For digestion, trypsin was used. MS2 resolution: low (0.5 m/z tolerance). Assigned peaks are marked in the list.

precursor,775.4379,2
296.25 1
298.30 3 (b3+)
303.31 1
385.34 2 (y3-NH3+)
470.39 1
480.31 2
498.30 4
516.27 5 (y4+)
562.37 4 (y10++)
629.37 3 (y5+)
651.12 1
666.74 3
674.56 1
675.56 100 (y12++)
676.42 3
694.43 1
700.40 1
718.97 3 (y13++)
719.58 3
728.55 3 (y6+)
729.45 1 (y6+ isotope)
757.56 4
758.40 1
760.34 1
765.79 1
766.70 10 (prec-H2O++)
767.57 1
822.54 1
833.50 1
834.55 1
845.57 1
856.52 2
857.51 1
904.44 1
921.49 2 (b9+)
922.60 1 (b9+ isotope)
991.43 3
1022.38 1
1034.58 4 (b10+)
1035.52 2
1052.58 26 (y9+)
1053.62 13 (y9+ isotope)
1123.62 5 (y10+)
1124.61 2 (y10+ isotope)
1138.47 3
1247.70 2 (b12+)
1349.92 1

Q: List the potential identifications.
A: ISPEAPVQVINVQR
Estimated probability: 0.99

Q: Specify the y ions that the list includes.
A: y4, y5, y6, y9, y10, y12 and y13.

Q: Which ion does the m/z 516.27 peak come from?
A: Ion: y4+. m/z: 516.27. Corresponds to the last 4 residues (NVQR), charge 1+.

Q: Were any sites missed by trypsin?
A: No missed sites.